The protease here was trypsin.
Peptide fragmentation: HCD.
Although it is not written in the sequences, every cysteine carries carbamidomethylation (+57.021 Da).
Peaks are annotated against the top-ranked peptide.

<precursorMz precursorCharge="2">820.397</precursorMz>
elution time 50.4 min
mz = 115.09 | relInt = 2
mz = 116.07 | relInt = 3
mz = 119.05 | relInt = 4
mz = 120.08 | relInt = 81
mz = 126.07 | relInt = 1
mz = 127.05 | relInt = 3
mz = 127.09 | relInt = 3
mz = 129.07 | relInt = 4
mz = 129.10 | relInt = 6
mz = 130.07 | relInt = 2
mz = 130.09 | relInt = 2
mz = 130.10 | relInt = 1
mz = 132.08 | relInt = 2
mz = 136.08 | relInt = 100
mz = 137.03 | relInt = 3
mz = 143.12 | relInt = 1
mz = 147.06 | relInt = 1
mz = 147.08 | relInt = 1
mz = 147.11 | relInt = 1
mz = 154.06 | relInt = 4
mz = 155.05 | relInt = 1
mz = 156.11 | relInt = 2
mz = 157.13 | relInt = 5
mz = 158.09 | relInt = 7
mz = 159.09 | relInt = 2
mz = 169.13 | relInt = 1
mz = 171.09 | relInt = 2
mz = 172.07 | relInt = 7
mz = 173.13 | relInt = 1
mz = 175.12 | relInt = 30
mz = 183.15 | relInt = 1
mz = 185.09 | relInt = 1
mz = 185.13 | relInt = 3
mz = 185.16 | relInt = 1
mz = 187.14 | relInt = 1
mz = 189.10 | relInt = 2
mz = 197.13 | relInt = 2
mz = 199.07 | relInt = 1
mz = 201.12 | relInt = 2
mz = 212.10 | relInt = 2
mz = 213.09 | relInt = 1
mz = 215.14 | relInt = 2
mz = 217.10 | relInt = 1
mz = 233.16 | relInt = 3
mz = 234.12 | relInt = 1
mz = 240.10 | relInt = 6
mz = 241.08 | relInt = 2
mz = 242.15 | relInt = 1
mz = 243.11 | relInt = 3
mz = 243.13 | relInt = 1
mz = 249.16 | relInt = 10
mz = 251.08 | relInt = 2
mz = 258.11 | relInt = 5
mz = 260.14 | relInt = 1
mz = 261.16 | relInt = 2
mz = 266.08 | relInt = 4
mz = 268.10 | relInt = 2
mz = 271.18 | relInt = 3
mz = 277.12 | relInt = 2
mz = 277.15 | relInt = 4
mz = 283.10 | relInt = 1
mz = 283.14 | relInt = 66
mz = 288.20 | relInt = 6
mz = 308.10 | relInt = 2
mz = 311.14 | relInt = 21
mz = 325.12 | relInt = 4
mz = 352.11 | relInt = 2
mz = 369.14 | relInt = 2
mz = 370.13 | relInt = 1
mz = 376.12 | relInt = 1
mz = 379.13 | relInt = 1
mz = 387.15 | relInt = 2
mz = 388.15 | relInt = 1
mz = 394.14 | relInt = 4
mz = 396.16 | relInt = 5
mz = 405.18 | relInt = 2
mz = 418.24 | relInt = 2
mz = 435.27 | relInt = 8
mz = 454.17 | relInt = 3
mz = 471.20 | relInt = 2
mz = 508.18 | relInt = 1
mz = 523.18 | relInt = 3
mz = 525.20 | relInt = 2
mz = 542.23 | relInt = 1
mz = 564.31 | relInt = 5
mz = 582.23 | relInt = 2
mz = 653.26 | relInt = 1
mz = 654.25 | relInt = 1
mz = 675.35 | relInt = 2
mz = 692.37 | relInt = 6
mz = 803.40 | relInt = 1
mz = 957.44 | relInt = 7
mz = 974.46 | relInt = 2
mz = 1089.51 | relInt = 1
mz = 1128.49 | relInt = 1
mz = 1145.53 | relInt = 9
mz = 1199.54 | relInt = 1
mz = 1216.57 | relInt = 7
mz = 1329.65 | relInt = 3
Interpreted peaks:
136.08	imm(Y)
120.08	imm(F)
283.14	a2
175.12	y1
311.14	b2
249.16	internal YL-CO
1145.53	y9
435.27	y3
172.07	internal GN
957.44	y7-NH3
1216.57	y10
158.09	y1-NH3
288.20	y2
240.10	internal EQ-H2O
692.37	y5
258.11	internal EQ
564.31	y4
396.16	internal AGNH[Oxidation]
157.13	internal LA-CO
325.12	internal GNH[Oxidation]
277.15	internal YL
129.07	internal AG
271.18	y2-NH3
185.13	internal LA
454.17	internal GNH[Oxidation]E
233.16	internal FL-CO
243.11	internal AGN
1329.65	y11
525.20	internal NH[Oxidation]EQ
675.35	y5-NH3
405.18	internal QEF
418.24	y3-NH3
974.46	y7
277.12	internal EF
268.10	internal NH[Oxidation]
261.16	internal FL
803.40	y6-H2O
242.15	internal LAG
1199.54	y10-NH3
Likeliest peptide: FYLAGNH[Oxidation]EQEFLR (moderate, 75%)
Measured neutral mass: 1638.779 Da